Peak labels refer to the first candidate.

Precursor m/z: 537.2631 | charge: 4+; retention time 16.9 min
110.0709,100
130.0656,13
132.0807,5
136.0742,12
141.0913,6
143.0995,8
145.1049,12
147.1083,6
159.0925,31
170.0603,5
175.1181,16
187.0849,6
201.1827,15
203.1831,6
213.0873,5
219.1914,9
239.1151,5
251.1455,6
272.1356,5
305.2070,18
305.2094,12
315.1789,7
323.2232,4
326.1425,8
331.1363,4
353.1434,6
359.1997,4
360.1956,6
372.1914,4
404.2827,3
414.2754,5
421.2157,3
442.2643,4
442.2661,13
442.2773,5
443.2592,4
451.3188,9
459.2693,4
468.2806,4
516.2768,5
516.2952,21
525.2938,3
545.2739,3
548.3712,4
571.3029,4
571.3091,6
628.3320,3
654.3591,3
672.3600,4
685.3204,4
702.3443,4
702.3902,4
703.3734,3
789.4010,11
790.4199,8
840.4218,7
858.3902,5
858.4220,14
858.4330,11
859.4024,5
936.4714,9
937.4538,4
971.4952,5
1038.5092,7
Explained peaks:
175.1181  y1+ +R
360.1956  y3+ +AN
459.2693  y4+ +V
516.2952  y5+ +G
789.4010  y7+ +SW
936.4714  y8+ +F
442.2661  b1+ +(+304.21)-H
571.3091  b2+ +E
672.3600  b3+ +T
858.4220  b5+ +AD
971.4952  b6+ +I
272.1356  y2-NH3+
654.3591  b3-H2O+
840.4218  b5-H2O+
414.2754  a1+
239.1151  internal-HT
331.1363  internal-SWG
110.0709  imm. H
159.0925  imm. W
305.2094  intact tag
Top candidate: (+304.21)-HETADIHTFSWGVANR at M+1 (tentative)
Observed mass: 2145.023 Da (M+1 peak)

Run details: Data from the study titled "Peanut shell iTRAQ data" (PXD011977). Source organism: Arachis hypogaea. The sample: run type: fraction series; material: shell; extract: high-pH reversed-phase peptide fraction; itraq channels: mixed treatment conditions. Digestion protease: trypsin. MS used: TripleTOF 5600.